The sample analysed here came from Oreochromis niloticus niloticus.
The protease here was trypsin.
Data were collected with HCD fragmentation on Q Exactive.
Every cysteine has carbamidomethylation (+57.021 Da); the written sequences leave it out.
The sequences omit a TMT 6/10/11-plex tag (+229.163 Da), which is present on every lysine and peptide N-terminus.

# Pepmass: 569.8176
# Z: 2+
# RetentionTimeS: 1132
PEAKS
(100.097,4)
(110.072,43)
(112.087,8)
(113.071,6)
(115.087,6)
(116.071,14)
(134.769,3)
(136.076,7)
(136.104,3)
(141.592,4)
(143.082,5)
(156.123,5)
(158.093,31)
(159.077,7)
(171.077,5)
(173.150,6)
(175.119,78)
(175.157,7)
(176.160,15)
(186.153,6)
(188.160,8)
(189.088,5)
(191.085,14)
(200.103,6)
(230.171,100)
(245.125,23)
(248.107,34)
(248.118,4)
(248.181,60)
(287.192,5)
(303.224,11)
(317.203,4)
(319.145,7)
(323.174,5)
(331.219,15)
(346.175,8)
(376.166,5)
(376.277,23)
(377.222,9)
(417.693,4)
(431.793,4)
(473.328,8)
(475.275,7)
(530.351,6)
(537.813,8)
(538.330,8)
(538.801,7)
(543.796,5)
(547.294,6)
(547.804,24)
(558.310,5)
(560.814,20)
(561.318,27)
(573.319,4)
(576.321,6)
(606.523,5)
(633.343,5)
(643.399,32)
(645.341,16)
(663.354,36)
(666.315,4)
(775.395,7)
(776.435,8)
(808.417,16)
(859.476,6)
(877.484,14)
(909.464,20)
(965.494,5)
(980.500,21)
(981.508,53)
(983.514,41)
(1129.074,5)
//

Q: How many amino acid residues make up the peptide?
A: 9 amino acid residues.

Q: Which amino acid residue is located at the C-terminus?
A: It is arginine (R).

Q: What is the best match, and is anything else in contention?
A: TGSTSLTSR
Estimated probability: 0.99

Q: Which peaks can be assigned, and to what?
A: 112.087 = immonium R-NH3, 158.093 = y1-NH3, 175.119 = y1, 230.171 = tag ion, 245.125 = y2-NH3, 303.224 = a1, 331.219 = b1, 346.175 = y3-NH3, 475.275 = b3, 558.310 = b4-H2O, 560.814 = precursor-H2O++, 561.318 = precursor-H2O++ M+1, 576.321 = b4, 645.341 = b5-H2O, 663.354 = b5, 776.435 = b6, 808.417 = y8, 859.476 = b7-H2O, 877.484 = b7

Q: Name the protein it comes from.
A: Protein phosphatase 1 regulatory subunit (PPP1R12A, I3ITR8), residues 654 to 662.

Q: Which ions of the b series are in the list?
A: b1, b3, b4, b5, b6 and b7.

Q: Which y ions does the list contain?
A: y1 and y8.